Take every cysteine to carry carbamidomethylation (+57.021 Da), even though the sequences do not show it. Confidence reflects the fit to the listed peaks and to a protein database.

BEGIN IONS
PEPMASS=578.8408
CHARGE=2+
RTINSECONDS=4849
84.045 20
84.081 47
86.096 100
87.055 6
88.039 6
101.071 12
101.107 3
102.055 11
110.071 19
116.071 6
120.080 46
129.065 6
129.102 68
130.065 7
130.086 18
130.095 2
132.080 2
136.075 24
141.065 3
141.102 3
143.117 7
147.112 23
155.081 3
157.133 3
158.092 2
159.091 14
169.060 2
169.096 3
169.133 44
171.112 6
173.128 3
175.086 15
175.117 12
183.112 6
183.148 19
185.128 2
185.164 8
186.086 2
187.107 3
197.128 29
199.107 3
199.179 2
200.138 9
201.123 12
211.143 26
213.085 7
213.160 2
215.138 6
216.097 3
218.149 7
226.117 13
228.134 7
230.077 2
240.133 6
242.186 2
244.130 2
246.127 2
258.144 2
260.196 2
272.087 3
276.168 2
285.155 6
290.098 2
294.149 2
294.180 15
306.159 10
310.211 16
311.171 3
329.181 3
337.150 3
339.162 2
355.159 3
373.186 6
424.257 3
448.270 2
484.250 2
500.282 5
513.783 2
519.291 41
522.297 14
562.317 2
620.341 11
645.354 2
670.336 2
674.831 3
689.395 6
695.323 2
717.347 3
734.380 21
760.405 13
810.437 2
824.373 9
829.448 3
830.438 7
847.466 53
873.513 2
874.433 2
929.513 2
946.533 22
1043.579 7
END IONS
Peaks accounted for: 84.045 Q-NH3 immonium | 84.081 K-NH3 immonium | 86.096 L/I immonium | 87.055 N immonium | 101.071 Q immonium | 101.107 K immonium | 120.080 F immonium | 129.102 y1-H2O | 130.086 y1-NH3 | 147.112 y1 | 169.133 int(PV-CO) | 171.112 int(TP-CO) | 183.148 a2 | 185.164 int(VL-CO) | 197.128 int(PV) | 199.107 int(TP) | 200.138 int(LN-CO) | 211.143 b2 | 213.160 int(VL) | 216.097 int(NT) | 226.117 int(PQ) | 228.134 int(LN) | 276.168 y2-H2O | 294.180 y2 | 310.211 b3 | 311.171 int(LNT-H2O) | 329.181 int(LNT) | 373.186 int(PQF) | 424.257 int(PVLN) | 513.783 y9-NH3^2+ | 519.291 y4 | 522.297 y9^2+ | 620.341 y5 | 717.347 y6-NH3 | 734.380 y6 | 829.448 y7-H2O | 830.438 y7-NH3 | 847.466 y7 | 929.513 y8-NH3 | 946.533 y8 | 1043.579 y9
First choice: LPVLNTPQFK, very strong, 99%
PTMs: none; Chemical formula: C55H89N13O14; Explained intensity: 71%; Cleavages seen: 8 of 9; Source protein: COP9 signalosome complex subunit 6 (MEDL_37643, A0A8S3T1L2); Protein positions: 252-261; Neutral mass: 1155.667 Da

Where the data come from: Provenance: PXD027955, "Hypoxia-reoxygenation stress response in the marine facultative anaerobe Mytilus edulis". This sample is of Mytilus edulis origin. Conditions of this sample: material: digestive gland mitochondria; extract: phosphoprotein enrichment; treatment: normoxic control. Cleaved with trypsin. Data were collected on Q Exactive.